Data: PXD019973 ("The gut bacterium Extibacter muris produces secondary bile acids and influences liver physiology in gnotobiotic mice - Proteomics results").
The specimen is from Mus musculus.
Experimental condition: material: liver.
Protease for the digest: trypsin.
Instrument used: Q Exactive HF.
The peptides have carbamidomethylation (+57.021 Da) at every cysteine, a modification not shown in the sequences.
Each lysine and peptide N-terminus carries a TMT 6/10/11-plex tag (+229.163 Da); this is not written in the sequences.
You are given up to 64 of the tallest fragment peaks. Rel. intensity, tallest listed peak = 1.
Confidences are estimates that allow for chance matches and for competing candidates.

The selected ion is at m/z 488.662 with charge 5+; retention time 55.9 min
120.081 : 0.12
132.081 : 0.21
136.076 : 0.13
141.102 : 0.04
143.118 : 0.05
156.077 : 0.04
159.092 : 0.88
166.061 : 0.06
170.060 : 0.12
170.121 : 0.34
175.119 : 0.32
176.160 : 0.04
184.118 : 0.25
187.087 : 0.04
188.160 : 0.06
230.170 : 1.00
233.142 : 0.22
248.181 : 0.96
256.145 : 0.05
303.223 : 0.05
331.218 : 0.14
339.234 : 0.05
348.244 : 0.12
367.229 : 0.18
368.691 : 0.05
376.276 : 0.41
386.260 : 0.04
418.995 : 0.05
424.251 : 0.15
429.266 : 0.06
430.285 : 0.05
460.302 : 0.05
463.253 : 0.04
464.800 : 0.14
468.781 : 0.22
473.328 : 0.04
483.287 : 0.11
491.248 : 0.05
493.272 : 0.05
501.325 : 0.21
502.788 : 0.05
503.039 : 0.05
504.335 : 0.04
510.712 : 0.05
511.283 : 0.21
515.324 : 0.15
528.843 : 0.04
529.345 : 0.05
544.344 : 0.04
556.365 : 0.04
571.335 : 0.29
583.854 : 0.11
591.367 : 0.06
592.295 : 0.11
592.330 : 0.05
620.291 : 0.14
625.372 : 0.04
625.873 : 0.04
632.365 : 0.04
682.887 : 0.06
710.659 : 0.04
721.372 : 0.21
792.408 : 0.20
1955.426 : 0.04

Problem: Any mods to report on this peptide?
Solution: Yes. Reportable: oxidation on M10.

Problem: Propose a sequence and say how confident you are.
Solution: HGSWGSGLDM(ox)HTKPWIR
Estimated probability: 98%

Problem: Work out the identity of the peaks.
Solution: tag ion at 230.170 | W immonium at 159.092 | y1 at 175.119 | y4 at 571.335 | b1++ at 184.118 | b3 at 511.283 | b1 at 367.229 | b2 at 424.251 | y6++ at 515.324 | y5++ at 464.800 | y7++ at 583.854 | a3 at 483.287 | b3++ at 256.145 | b3-H2O at 493.272 | a1 at 339.234 | b5-H2O++ at 368.691 | TKP internal at 556.365

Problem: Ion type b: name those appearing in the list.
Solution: b1, b2 and b3.